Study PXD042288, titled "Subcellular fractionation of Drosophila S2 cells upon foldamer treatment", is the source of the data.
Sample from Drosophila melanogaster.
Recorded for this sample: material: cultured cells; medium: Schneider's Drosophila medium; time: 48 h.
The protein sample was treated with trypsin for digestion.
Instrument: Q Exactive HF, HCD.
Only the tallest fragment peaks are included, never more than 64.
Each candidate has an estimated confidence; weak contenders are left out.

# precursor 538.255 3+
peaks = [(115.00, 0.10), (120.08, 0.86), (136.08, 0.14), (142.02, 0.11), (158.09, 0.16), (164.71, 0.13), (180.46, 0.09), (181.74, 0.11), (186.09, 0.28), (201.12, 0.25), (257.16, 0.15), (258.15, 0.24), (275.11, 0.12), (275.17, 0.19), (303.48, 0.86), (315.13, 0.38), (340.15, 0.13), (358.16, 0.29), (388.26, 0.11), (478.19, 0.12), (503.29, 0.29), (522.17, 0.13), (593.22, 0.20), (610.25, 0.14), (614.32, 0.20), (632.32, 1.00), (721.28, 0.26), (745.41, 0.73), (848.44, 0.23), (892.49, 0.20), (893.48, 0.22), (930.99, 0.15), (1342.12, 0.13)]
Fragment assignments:
m/z 275.17: y2+ +QK
m/z 388.26: y3+ +I
m/z 503.29: y4+ +D
m/z 632.32: y5+ +E
m/z 745.41: y6+ +L
m/z 892.49: y7+ +F
m/z 186.09: b2+ +NA
m/z 315.13: b3+ +E
m/z 478.19: b4+ +Y
m/z 593.22: b5+ +D
m/z 721.28: b6+ +Q
m/z 257.16: y2-H2O+
m/z 258.15: y2-NH3+
m/z 614.32: y5-H2O+
m/z 158.09: a2+
m/z 340.15: internal LED-H2O
m/z 358.16: internal LED
m/z 120.08: immonium F
m/z 136.08: immonium Y
Peptide call: NAEYDQFLEDIQK
Reliability: very high
Bond coverage: 10 of 12
Precursor neutral mass: 1611.743 Da
Residues whose order the peaks leave open: N1-A2, Q12-K13